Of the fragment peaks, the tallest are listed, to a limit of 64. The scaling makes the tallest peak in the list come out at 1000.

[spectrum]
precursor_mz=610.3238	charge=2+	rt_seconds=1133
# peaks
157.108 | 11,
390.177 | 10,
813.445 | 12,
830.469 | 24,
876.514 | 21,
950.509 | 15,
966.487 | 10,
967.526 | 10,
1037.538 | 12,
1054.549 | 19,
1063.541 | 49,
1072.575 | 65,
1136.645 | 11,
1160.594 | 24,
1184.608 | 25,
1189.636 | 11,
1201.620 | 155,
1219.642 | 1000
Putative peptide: RPHVSPRHSF, high
Theoretical neutral mass: 1218.6370 Da
Precursor mass error: -3.3 ppm
Cleavages seen: 5 of 9
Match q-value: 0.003
Protein match: Transcription factor RelB (RELB, Q01201)
Order not fixed by the main ion series: H3-R7
Assigned peaks: 390.177 y3 | 813.445 b7-NH3 | 830.469 b7 | 950.509 b8-NH3 | 966.487 y8 | 967.526 b8 | 1037.538 b9-NH3 | 1054.549 b9 | 1063.541 y9 | 1219.642 parent

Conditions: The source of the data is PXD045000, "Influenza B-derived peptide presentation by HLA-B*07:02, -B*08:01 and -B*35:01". The sample is from Homo sapiens. The sample: strain: C1R.B*07:02; material: B-lymphoblastoid cells; genotype: transfected with HLA-B*07:02; treatment: uninfected; extract: HLA class I peptides immunopurified with W6/32 antibody; fraction: pool 9. Was there a digestion step? No, the peptides were measured without protease treatment. Instrument of acquisition: Q Exactive.